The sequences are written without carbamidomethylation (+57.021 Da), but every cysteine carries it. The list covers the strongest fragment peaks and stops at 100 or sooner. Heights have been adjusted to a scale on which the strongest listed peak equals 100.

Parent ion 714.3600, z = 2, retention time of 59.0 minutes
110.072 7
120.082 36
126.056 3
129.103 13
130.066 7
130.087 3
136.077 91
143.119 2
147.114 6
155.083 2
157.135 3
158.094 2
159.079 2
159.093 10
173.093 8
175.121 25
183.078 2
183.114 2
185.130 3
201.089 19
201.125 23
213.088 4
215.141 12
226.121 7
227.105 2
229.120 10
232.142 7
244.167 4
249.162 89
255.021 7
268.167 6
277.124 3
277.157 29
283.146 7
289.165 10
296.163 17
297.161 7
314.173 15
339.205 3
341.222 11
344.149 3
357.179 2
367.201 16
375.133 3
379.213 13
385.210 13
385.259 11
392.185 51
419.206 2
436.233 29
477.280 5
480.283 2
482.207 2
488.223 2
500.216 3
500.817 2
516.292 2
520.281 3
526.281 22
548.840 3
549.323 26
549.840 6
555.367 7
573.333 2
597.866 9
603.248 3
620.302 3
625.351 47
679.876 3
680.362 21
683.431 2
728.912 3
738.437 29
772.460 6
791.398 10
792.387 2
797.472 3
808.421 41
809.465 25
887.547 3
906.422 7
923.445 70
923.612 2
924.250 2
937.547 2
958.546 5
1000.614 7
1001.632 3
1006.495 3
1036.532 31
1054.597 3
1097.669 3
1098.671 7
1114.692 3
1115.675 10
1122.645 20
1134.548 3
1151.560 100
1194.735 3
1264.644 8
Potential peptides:
1. YLDIDQMIFNR	high
PTMs: none
Elemental formula: C64H98N16O19S
Calculated monoisotopic mass: 1426.6915 Da
Backbone bonds with an ion: 10 of 10
Protein: Amine oxidase [copper-containing] 3 (AOC3, Q16853)
Residues: 176-186
Measured neutral mass: 1426.705 Da
Order not fixed by the main ion series: none
Annotated peaks: 1151.560: y9 | 136.077: Y immonium | 249.162: a2 | 923.445: y7 | 392.185: b3 | 808.421: y6 | 120.082: F immonium | 1036.532: y8 | 277.157: b2 | 436.233: y3 | 549.323: y4 | 175.121: y1 | 201.125: int. LD-CO | 680.362: y5 | 791.398: y6-NH3 | 229.120: int. LD | 289.165: y2 | 1264.644: y10 | 906.422: y7-NH3 | 344.149: int. DID | 620.302: b5 | 158.094: y1-NH3 | 357.179: int. IDQ | 488.223: int. IDQM | 419.206: y3-NH3

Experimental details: The analysed material came from Homo sapiens. Fragment ions were generated by HCD.